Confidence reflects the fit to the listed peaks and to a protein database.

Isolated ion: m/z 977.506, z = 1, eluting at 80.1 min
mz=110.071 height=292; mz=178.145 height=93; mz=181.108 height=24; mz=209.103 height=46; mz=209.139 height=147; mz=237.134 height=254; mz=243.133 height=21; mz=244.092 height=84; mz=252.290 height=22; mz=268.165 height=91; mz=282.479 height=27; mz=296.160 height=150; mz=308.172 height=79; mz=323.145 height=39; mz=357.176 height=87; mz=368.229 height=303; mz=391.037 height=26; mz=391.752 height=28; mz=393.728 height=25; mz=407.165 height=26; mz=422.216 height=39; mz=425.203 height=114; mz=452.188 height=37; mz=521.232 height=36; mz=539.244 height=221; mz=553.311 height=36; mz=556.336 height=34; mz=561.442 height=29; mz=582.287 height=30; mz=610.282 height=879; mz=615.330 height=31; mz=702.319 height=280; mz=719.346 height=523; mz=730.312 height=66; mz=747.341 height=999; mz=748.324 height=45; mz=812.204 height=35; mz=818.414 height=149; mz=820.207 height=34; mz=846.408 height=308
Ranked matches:
1. (pyro)-QAIENAHVL (firm)
Modifications: cyclisation to pyroglutamate on the N-terminus; Molecular formula: C43H68N12O14; Share of listed intensity explained: 87%; Bonds covered: 6 of 8; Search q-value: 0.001; Measured neutral mass: 976.499 Da
Peak identities: 368.229 (y3); 553.311 (y5); 296.160 (b3); 425.203 (b4); 539.244 (b5); 610.282 (b6); 747.341 (b7); 846.408 (b8); 521.232 (b5-H2O); 730.312 (b7-NH3); 268.165 (a3); 582.287 (a6); 719.346 (a7); 818.414 (a8); 181.108 (AH-CO internal); 209.103 (AH internal); 209.139 (HV-CO internal); 237.134 (HV internal); 243.133 (IE internal); 244.092 (EN internal); 308.172 (AHV internal); 323.145 (NAH internal); 357.176 (IEN internal); 422.216 (NAHV internal); 452.188 (ENAH internal); 110.071 (imm. H)

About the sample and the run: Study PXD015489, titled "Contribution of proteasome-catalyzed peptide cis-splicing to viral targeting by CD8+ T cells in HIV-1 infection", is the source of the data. The sample was sourced from Homo sapiens. Digestion: none; peptides measured without protease treatment. Measured on Orbitrap Fusion Lumos.